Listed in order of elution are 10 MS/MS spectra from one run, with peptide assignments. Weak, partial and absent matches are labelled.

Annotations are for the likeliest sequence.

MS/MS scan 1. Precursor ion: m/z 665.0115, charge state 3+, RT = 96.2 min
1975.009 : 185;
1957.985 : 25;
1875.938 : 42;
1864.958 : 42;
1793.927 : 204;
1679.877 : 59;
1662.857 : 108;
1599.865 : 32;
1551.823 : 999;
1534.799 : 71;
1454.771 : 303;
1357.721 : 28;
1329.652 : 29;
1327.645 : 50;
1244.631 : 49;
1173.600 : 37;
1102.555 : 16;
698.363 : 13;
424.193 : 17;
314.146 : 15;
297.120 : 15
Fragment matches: y11 = 1102.555 | y12 = 1173.600 | y13 = 1244.631 | y14 = 1357.721 | y15 = 1454.771 | y16 = 1551.823 | y17 = 1679.877 | y18 = 1793.927 | y19 = 1864.958 | b3 = 314.146 | y16-NH3 = 1534.799 | y17-NH3 = 1662.857 | b3-NH3 = 297.120 | b4-H2O = 424.193
Best hit: QANQPPLAAGSGAATETRPR
Conf.: good
Other possibilities: none close

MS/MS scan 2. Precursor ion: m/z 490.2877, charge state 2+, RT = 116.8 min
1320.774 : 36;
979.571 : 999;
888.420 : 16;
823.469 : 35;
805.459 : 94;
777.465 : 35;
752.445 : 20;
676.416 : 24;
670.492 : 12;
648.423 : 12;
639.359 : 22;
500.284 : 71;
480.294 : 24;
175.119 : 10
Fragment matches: y1 = 175.119 | y4 = 500.284 | b4 = 480.294 | b6 = 676.416 | b7 = 805.459 | y5-NH3 = 639.359 | y6-NH3 = 752.445 | a6 = 648.423 | a7 = 777.465 | parent = 979.571
Best hit: [-17.0265]-QVLRPVER
Conf.: good
Other possibilities: none close

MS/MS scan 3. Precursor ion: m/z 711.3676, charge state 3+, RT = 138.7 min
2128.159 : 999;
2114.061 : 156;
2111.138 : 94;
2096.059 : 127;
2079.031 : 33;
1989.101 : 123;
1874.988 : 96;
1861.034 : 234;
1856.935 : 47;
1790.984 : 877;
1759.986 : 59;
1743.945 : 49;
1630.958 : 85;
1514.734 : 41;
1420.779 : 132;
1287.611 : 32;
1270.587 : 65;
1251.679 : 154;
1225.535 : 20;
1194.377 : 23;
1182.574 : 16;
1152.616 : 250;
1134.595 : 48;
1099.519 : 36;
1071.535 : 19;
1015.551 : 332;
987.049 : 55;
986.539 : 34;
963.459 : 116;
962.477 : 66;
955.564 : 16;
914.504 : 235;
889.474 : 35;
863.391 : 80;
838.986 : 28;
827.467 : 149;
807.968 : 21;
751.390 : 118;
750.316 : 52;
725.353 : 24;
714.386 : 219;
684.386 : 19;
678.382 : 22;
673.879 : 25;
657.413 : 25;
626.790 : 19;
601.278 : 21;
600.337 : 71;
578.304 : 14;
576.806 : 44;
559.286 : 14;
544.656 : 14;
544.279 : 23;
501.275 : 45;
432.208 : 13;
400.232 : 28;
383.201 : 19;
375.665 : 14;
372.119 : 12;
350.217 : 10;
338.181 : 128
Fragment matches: y3 = 400.232 | y4 = 501.275 | y5 = 600.337 | y6 = 714.386 | y7 = 827.467 | y8 = 914.504 | y9 = 1015.551 | y10 = 1152.616 | y10^2 = 576.806 | y11 = 1251.679 | y14^2 = 807.968 | y15 = 1743.945 | y16 = 1874.988 | b9^2 = 559.286 | y3-NH3 = 383.201 | y10-H2O = 1134.595 | y12-H2O^2 = 673.879 | b3-NH3 = 372.119 | b6-H2O = 750.316 | b6-H2O^2 = 375.665 | b7-H2O = 863.391 | b7-H2O^2 = 432.208 | b8-H2O = 962.477 | b8-NH3 = 963.459 | b9-H2O = 1099.519 | b10-NH3^2 = 601.278 | b11-H2O = 1287.611 | b13-H2O = 1514.734 | int VHT = 338.181 | int HLV = 350.217
Best hit: QEMELHLVHTSINVTPQR
Conf.: firm
Other possibilities: none close

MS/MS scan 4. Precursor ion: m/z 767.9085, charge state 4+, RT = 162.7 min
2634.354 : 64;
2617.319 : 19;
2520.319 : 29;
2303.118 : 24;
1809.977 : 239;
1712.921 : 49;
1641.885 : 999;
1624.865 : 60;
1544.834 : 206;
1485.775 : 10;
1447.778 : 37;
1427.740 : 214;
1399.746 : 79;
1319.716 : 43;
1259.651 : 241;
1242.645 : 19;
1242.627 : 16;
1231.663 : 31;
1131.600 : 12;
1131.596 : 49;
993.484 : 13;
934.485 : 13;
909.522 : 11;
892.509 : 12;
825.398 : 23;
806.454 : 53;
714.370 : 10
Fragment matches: y8 = 909.522 | y12 = 1319.716 | y14 = 1447.778 | y15 = 1544.834 | y16 = 1641.885 | y17 = 1712.921 | y18 = 1809.977 | y24 = 2520.319 | y25 = 2634.354 | b7 = 806.454 | b10 = 1131.596 | b11 = 1259.651 | b13 = 1427.740 | b13^2 = 714.370 | y8-NH3 = 892.509 | y16-NH3 = 1624.865 | y25-NH3 = 2617.319 | b11-NH3 = 1242.627 | a11 = 1231.663 | a13 = 1399.746
Best hit: [-17.0265]-QPLLNTRPNNQPAPPGAPAQNPPSRPTVR
Conf.: good
Other possibilities: none close

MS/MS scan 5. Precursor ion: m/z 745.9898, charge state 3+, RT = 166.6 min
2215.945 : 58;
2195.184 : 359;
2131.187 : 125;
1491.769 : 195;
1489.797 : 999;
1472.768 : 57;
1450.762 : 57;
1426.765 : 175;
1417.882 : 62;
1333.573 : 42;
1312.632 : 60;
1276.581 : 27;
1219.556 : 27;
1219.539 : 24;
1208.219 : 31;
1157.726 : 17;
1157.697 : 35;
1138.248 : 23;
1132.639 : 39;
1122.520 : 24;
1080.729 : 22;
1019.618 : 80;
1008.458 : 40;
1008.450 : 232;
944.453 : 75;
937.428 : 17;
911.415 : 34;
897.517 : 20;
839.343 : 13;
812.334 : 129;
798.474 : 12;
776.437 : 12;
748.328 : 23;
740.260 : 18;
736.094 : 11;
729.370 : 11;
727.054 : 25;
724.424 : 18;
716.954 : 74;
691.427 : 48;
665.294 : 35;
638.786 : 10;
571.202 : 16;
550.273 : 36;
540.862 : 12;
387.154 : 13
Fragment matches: y4 = 550.273 | y5 = 665.294 | y6 = 812.334 | y7 = 911.415 | y8 = 1008.458 | y9 = 1122.520 | y10 = 1219.556 | y11 = 1276.581 | y11^2 = 638.786 | y12 = 1333.573 | b3 = 387.154 | y8-CH4SO = 944.453 | b5-H2O = 571.202
Best hit: [+42.0106]-SEQSDVSQGGPNPVM[+15.9949]DNFNR
Conf.: good
Other possibilities: none close

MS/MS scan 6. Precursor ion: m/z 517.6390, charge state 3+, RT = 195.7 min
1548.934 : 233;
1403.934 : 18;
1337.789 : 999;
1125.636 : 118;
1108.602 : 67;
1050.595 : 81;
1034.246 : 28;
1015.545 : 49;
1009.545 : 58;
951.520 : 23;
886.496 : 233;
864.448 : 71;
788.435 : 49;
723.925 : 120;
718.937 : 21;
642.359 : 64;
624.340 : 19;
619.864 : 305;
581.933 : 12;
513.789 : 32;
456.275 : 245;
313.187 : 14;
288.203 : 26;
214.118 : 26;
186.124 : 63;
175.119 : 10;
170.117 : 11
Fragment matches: y1 = 175.119 | y2 = 288.203 | y5 = 642.359 | y7^2 = 456.275 | y8^2 = 513.789 | y9 = 1125.636 | y10^2 = 619.864 | y11 = 1337.789 | y12^2 = 718.937 | b2 = 214.118 | b3 = 313.187 | y5-H2O = 624.340 | y8-NH3 = 1009.545 | y9-NH3 = 1108.602 | a2 = 186.124
Best hit: NVVLVDIRPQELR
Conf.: firm
Other possibilities: none close

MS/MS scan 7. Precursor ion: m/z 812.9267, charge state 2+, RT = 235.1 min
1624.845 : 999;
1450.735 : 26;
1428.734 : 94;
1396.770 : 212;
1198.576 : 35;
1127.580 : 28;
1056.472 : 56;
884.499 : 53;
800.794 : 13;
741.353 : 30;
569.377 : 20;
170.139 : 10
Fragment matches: y5 = 569.377 | y7 = 884.499 | y9 = 1127.580 | y11 = 1396.770 | b6 = 741.353 | b8 = 1056.472 | b12 = 1450.735 | parent = 1624.845
Best hit: [+42.0106]-ADLRQDWEPVVVR
Conf.: good
Other possibilities: none close

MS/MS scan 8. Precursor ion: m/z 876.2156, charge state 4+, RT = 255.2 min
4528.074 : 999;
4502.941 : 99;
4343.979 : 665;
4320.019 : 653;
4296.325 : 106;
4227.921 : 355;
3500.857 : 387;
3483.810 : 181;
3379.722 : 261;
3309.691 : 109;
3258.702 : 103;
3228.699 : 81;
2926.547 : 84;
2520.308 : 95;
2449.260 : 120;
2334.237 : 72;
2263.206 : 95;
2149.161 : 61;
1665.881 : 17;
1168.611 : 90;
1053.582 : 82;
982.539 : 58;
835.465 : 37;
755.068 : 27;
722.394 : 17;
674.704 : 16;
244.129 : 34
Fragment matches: none
Best hit: unassigned

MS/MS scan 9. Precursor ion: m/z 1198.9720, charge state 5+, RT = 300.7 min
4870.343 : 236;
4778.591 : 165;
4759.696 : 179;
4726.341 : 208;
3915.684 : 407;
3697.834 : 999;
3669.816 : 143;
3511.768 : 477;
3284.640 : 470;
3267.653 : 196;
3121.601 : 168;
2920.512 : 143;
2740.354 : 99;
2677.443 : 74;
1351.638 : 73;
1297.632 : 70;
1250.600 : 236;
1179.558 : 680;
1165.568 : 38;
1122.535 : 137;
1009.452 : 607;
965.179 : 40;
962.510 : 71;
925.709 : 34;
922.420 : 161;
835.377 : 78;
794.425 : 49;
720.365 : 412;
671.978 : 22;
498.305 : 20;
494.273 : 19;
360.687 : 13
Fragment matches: none
Best hit: unknown

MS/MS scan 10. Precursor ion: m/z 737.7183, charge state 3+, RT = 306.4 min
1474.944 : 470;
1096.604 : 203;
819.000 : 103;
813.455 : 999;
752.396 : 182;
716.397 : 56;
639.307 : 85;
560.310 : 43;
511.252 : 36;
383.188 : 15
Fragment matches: y5 = 560.310 | y7 = 716.397 | y8 = 813.455 | y11 = 1096.604 | b4 = 383.188 | b5 = 511.252 | b6 = 639.307 | b7 = 752.396
Best hit: [-17.0265]-QTIGQQIFSEPSVPGVSNALR
Conf.: good
Other possibilities: none close

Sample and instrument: Species sampled: Physcomitrium patens. The peptides result from digestion with trypsin. Analysis was carried out on LTQ Orbitrap Velos.